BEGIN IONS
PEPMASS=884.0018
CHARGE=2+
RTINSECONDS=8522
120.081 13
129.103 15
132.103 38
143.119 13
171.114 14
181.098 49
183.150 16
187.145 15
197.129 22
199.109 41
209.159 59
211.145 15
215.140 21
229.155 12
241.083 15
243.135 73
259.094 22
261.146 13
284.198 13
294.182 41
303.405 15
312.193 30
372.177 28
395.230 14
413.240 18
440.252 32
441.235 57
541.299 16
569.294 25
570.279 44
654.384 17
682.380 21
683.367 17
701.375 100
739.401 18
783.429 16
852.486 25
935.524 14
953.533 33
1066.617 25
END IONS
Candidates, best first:
  ITPTLQELGIPTIEEL | 99%
Monoisotopic mass: 1765.9713 Da | Precursor mass error: +10.0 ppm | Protein: Cytochrome c oxidase subunit 5A, mitochondrial (COX5A, Q94514) | Protein's organism: Drosophila melanogaster | Specificity: one end was not made by the enzyme | Residues the ladder does not order: I1-T2, L5-Q6, L8-G9, P11-E14
Explained peaks: 701.375 = y6 | 243.135 = y2-H2O | 441.235 = PTIE internal | 181.098 = TP-H2O internal | 570.279 = PTIEE internal | 294.182 = b3-H2O | 199.109 = TP internal | 132.103 = y1 | 953.533 = b9 | 440.252 = PTLQ internal | 312.193 = b3 | 372.177 = y3-H2O | 1066.617 = b10 | 569.294 = PTLQE internal | 259.094 = EE internal | 197.129 = b2-H2O | 215.140 = b2 | 682.380 = PTLQEL internal | 413.240 = b4 | 654.384 = b6 | 683.367 = y6-H2O | 783.429 = b7 | 183.150 = IP-CO internal | 241.083 = EE-H2O internal | 211.145 = IP internal | 187.145 = a2 | 935.524 = b9-H2O | 171.114 = LG internal | 395.230 = b4-H2O | 261.146 = y2 | 284.198 = a3 | 143.119 = LG-CO internal

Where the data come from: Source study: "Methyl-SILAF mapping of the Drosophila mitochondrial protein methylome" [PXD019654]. The analysed material came from Drosophila melanogaster. The enzyme used for digestion was trypsin. Fragmentation used: HCD.